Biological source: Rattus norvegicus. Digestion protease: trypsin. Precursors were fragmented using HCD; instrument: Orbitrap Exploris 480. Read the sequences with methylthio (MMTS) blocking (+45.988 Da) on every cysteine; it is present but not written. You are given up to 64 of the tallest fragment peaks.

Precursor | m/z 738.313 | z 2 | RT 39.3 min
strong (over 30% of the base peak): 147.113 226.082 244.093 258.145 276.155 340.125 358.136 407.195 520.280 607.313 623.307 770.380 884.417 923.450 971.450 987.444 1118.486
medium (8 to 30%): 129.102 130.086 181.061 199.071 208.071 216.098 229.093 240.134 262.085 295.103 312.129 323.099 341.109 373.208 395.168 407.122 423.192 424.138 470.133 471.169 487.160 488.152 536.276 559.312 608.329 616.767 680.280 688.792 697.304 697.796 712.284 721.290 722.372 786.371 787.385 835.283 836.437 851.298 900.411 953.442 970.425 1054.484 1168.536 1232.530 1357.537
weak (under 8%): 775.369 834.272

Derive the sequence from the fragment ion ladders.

The precursor ion (m/z 738.313, charge 2+) has a neutral mass of 1474.611 Da.

Take water plus a proton (19.018) as the start and read the y series from the C-terminus:
y1 147.113: +128.095 = K
y2 276.155: +129.042 = E
y3 407.195: +131.040 = M
y4 520.280: +113.085 = L/I
y5 607.313: +87.033 = S
y6 770.380: +163.067 = Y
y7 884.417: +114.037 = N
y8 971.450: +87.033 = S
y9 1118.486: +147.036 = M(+15.99)
y10 1232.530: +114.044 = N
How far from the last y ion to MH+? 243.09 = possibly D + Q, or E + N, or G + W

The b ions, taken from the N-terminus, build up from a proton (1.007):
b2 244.093: +243.086 = possibly D + Q, or E + N, or G + W
b3 358.136: +114.043 = N

These steps get as far as (243.086 Da)NM(+15.99)SNYSLMEK, leaving the gaps open. Leu and Ile weigh the same, so both are written L.

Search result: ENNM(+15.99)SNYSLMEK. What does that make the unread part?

- EN: calculated 243.086, observed 243.086
Total: 1474.607 Da calculated, 1474.611 Da from the precursor.

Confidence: highly likely
Competing matches: ENNMSNYSLM(+15.99)EK (less likely)
Fragment ions (top candidate):
y1 147.113
y2 276.155
y3 407.195
y4 520.280
y5 607.313
y6 770.380
y7 884.417
y8 971.450
y9 1118.486
y10 1232.530
y10++ 616.767
b2 244.093
b3 358.136
y1-H2O 129.102
y1-NH3 130.086
y2-H2O 258.145
y8-H2O 953.442
y9-CH4SO 1054.484
y10-CH4SO 1168.536
b2-H2O 226.082
b3-H2O 340.125
b3-NH3 341.109
b4-H2O 487.160
b7-H2O 851.298
a2 216.098
NN internal 229.093
NM(+15.99) internal 262.085